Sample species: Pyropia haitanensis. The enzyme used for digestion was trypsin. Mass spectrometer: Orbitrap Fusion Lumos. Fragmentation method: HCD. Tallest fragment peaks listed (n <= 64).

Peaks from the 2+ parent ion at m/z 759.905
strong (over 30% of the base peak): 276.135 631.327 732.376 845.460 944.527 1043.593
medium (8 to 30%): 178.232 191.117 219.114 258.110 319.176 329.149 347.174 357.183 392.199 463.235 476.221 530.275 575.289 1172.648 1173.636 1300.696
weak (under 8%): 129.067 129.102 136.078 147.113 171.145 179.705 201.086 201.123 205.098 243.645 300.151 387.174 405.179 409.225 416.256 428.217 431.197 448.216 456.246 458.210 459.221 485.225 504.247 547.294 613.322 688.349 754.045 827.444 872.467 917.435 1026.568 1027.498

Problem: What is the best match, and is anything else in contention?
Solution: AFGAEVVLTPAAGGMK, 0.99

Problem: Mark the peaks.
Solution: {"129.067": "internal GA", "129.102": "y1-H2O", "147.113": "y1", "191.117": "a2", "201.086": "internal AE", "205.098": "internal FG", "219.114": "b2", "258.110": "internal GAE", "276.135": "b3", "319.176": "a4", "347.174": "b4", "392.199": "y4", "405.179": "internal FGAE", "458.210": "b5-H2O", "463.235": "y5", "476.221": "b5", "547.294": "a6", "575.289": "b6", "631.327": "y7", "732.376": "y8", "827.444": "y9-H2O", "845.460": "y9", "944.527": "y10", "1026.568": "y11-NH3", "1043.593": "y11", "1172.648": "y12", "1300.696": "y14"}

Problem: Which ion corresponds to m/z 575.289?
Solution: m/z 575.289 is due to b6, that is, the first 6 residues (AFGAEV), charge 1+.

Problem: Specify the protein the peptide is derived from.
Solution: Uncharacterized protein (I4F81_009630, A0ACC3CA54, Pyropia yezoensis), residues 432 to 447; the same sequence is also encoded elsewhere (other genes: 1).